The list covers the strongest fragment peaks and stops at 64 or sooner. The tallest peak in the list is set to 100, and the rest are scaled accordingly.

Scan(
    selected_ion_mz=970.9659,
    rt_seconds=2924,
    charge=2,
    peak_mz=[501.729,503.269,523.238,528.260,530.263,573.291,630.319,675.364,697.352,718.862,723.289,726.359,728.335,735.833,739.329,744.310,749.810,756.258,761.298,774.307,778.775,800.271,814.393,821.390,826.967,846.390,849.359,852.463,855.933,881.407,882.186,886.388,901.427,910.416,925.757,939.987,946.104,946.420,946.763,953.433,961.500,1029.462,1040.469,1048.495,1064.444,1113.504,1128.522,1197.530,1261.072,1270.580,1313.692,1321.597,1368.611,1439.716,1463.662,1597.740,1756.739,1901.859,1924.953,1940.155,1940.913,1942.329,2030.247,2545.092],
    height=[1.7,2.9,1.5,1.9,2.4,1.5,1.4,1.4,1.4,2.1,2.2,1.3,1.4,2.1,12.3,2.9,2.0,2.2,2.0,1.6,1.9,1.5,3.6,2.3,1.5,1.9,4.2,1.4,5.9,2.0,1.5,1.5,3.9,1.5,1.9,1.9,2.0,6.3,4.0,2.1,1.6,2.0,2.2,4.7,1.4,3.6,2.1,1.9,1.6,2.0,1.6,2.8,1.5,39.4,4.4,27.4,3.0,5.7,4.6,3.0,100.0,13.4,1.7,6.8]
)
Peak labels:
- 528.260: b_5
- 630.319: y_6
- 814.393: y_8
- 855.933: y_17++
- 901.427: y_9
- 1040.469: b_10
- 1597.740: y_16
Ranked matches:
#1 TELPSPESAQSPSPSGDVR (confidence 0.90)
Modifications: none | Chemical formula: C80H129N23O33 | Error: +2.5 ppm | Matched intensity: 14% | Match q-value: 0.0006 | Measured neutral mass: 1939.917 Da

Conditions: Sample from Homo sapiens. The sample: material: esophageal biopsy. The protein sample was treated with trypsin for digestion. The instrument was timsTOF Pro 2.